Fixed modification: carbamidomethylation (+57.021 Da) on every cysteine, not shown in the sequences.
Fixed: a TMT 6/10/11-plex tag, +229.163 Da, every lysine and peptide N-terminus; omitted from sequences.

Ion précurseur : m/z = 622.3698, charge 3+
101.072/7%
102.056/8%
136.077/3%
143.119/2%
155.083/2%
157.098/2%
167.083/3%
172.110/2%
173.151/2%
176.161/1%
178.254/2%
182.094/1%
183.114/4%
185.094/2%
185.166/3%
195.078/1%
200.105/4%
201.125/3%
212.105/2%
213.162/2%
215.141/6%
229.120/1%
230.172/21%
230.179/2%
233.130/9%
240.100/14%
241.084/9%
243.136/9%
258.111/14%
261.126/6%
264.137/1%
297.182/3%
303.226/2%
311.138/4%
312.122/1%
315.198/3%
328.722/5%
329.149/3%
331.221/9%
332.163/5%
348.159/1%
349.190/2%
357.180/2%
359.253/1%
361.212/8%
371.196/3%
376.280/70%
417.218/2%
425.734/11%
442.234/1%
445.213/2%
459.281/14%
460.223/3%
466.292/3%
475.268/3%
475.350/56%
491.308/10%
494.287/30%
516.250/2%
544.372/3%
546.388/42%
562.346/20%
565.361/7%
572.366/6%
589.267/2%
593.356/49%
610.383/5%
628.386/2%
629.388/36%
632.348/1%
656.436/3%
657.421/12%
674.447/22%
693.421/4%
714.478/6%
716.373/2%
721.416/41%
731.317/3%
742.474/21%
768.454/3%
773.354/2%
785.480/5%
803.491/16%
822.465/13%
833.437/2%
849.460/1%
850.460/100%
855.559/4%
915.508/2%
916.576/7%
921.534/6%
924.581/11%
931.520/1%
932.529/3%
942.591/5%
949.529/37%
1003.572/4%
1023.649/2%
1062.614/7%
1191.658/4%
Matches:
1) TYVQEVLEQAVK [0.99]
Modifications: only the fixed ones
Theoretical neutral mass: 1864.0712 Da
Error: +8.8 ppm
Share of listed intensity explained: 71%
Backbone bonds with an ion: 11 of 11
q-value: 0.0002
Protein match: Glutamate dehydrogenase (Dhaf_4852, B8G0B1)
Position in protein: 2-13
Protein's organism: Desulfitobacterium hafniense
Measured neutral mass: 1864.088 Da
Order not shown by the fragments: none
Annotated peaks: imm. Q 101.072 | imm. E 102.056 | imm. Y 136.077 | QA-CO internal 172.110 | VL-CO internal 185.166 | QA internal 200.105 | EV-CO internal 201.125 | VL internal 213.162 | LE-CO internal 215.141 | EV internal 229.120 | intact tag 230.172 | QE-H2O internal 240.100 | LE internal 243.136 | QE internal 258.111 | a1 303.226 | EQA-H2O internal 311.138 | EQA internal 329.149 | b1 331.221 | VQE internal 357.180 | y1-NH3 359.253 | LEQ internal 371.196 | y1 376.280 | LEQA internal 442.234 | a2 466.292 | y2 475.350 | b2 494.287 | y3 546.388 | a3 565.361 | b3 593.356 | y4-H2O 656.436 | y4-NH3 657.421 | y4 674.447 | a4 693.421 | b4 721.416 | y5-H2O 785.480 | y5 803.491 | a5 822.465 | b5-NH3 833.437 | b5 850.460 | y6 916.576 | a6 921.534 | b6-H2O 931.520 | b6 949.529 | b7 1062.614 | b8 1191.658

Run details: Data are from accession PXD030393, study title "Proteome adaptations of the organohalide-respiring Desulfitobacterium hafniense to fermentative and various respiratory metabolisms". Organism of origin: Desulfitobacterium hafniense DCB-2. The sample: strain: DCB-2; material: cells; extract: OFF-Gel peptide fraction; fraction: 02. The digestion used trypsin. MS instrument: Orbitrap Fusion Lumos | fragmentation: HCD.